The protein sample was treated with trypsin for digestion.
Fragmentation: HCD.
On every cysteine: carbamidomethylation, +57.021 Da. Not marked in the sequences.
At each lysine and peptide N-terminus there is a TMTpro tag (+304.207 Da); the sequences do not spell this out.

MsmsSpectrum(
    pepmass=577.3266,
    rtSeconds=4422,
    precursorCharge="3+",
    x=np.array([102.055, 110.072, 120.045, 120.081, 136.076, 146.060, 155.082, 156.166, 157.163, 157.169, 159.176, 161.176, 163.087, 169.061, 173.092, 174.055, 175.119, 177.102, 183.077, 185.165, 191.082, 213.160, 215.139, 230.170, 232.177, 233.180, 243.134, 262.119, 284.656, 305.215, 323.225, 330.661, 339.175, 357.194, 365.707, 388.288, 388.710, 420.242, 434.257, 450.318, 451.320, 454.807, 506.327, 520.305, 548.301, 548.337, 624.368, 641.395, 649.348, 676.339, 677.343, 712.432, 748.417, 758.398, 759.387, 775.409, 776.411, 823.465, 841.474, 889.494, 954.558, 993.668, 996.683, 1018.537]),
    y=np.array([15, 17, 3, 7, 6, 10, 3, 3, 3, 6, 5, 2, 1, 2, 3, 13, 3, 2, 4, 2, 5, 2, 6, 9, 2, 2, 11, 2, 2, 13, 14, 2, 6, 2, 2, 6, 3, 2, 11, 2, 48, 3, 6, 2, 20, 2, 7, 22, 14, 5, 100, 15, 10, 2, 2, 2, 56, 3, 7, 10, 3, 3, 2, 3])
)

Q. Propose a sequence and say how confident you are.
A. ENEVLEAW(kyn)K
ID confidence: 90%

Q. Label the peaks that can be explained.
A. Imm-E 102.055; internal VL-CO 185.165; internal VL 213.160; internal LE-CO 215.139; internal LE 243.134; internal AW(kyn) 262.119; cleaved tag 305.215; b(1) 434.257; y(1) 451.320; a(2) 520.305; b(2) 548.301; y(2)-NH3 624.368; y(2) 641.395; a(3) 649.348; b(3) 677.343; y(3) 712.432; a(4) 748.417; b(4)-H2O 758.398; b(4)-NH3 759.387; b(4) 776.411; y(4)-H2O 823.465; y(4) 841.474; b(5) 889.494; y(5) 954.558; b(6) 1018.537